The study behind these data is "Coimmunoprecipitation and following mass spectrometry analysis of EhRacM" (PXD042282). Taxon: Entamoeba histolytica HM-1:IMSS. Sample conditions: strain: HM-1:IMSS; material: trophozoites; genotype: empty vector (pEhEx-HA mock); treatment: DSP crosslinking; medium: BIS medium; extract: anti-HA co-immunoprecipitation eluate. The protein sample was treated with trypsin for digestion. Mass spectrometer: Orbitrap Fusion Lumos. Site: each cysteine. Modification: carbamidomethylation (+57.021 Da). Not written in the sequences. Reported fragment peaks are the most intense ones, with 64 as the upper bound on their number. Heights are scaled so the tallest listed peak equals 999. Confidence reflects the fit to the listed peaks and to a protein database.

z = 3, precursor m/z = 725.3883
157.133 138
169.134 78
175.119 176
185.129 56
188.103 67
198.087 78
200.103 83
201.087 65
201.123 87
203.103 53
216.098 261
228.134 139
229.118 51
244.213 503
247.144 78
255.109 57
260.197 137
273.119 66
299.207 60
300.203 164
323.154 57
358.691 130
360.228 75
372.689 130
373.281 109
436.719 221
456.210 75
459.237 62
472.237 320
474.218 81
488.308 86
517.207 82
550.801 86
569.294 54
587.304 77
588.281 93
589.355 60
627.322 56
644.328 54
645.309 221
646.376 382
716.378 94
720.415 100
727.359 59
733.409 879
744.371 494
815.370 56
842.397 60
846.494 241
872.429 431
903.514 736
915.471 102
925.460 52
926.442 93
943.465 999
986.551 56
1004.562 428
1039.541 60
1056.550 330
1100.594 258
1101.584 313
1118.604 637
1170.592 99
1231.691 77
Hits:
- KVACEGVQAINTGLSGTDLLK	almost certain, 99%
Formula: C92H160N26O32S | Mass error: +0.8 ppm | Cleavages seen: 17 of 20 | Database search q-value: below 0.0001 | Protein match: Chaperonin 1 60 kDa (EHI_178570, A0A8U0WP12) | Organism: Entamoeba histolytica | Stretches of unproven order: K1-A3, L20-K21
Fragment annotation: 260.197 (y2), 373.281 (y3), 488.308 (y4), 589.355 (y5), 646.376 (y6), 733.409 (y7), 846.494 (y8), 903.514 (y9), 1004.562 (y10), 1118.604 (y11), 1231.691 (y12), 299.207 (b3), 459.237 (b4), 588.281 (b5), 323.154 (b6²⁺), 744.371 (b7), 372.689 (b7²⁺), 872.429 (b8), 436.719 (b8²⁺), 943.465 (b9), 472.237 (b9²⁺), 1056.550 (b10), 1170.592 (b11), 716.378 (y7-NH3), 358.691 (y7-NH3²⁺), 986.551 (y10-H2O), 1100.594 (y11-H2O), 1101.584 (y11-NH3), 550.801 (y11-H2O²⁺), 925.460 (b9-H2O), 926.442 (b9-NH3), 627.322 (b12-H2O²⁺), 915.471 (a9), 157.133 (int AI-CO), 185.129 (int AI), 188.103 (int NT-CO), 198.087 (int NT-H2O), 200.103 (int QA), 201.123 (int LS), 216.098 (int NT), 228.134 (int VQ), 229.118 (int DL), 255.109 (int NTG-H2O), 273.119 (int NTG)